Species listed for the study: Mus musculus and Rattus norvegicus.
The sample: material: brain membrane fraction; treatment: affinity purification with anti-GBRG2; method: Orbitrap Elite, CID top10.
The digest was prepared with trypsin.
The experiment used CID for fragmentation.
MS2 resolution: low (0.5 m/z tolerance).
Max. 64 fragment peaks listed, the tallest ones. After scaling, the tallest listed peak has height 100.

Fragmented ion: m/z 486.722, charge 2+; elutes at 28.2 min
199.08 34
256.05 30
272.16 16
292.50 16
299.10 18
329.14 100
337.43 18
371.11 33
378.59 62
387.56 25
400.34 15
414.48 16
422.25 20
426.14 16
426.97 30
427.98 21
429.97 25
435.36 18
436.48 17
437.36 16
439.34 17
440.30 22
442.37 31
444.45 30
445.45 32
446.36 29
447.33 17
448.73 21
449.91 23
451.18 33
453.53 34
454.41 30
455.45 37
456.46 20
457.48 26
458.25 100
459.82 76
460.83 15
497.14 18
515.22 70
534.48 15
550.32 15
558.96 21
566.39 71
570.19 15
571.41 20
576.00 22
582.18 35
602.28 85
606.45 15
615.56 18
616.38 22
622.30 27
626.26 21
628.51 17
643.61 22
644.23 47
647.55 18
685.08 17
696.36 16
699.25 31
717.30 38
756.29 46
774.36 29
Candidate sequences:
  (+27.99)-GLGDSGEGPR [85%]
Explained intensity: 34%
Bonds covered: 8 of 9
Organism: Mus musculus
Fragment matches: 199.08 b(2) | 256.05 b(3) | 272.16 y(2) | 329.14 y(3) | 371.11 b(4) | 444.45 y(9)(2+) | 458.25 y(4) | 497.14 b(6)-H2O | 515.22 y(5) | 602.28 y(6) | 626.26 b(7)-H2O | 644.23 b(7) | 717.30 y(7) | 774.36 y(8)